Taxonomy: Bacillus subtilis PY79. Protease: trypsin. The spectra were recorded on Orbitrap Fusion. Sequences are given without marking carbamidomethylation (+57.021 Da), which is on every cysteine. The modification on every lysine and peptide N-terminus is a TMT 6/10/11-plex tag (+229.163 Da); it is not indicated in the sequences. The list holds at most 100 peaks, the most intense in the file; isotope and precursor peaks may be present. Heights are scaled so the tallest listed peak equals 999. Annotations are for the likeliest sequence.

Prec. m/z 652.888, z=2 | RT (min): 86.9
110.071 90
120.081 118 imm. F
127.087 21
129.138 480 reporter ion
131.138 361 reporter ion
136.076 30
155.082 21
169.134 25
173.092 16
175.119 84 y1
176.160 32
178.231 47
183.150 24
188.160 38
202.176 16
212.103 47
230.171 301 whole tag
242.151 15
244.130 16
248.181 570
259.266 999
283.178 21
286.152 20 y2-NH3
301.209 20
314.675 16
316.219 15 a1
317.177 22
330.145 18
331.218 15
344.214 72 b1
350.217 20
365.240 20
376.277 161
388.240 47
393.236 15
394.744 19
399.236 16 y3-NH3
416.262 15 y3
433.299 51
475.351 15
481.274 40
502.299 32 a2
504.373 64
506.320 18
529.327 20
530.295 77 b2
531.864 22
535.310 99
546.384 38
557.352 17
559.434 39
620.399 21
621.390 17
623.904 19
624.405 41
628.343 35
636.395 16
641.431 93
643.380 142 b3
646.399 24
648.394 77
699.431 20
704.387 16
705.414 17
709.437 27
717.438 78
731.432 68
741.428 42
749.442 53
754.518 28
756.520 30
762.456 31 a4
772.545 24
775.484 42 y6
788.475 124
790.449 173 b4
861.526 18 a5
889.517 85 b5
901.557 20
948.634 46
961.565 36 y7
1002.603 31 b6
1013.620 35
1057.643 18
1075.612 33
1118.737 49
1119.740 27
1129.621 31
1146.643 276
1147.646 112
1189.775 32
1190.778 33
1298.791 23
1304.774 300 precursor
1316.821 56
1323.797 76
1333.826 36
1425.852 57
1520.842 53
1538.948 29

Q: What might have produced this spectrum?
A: NWLFVLQR
Confidence: 0.99
Competing matches: -

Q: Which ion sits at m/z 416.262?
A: mz=416.262; ion=y3; description=the last 3 residues (LQR), charge 1+

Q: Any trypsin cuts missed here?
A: Missed sites: 0.

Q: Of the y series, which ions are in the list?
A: y1, y3, y6 and y7.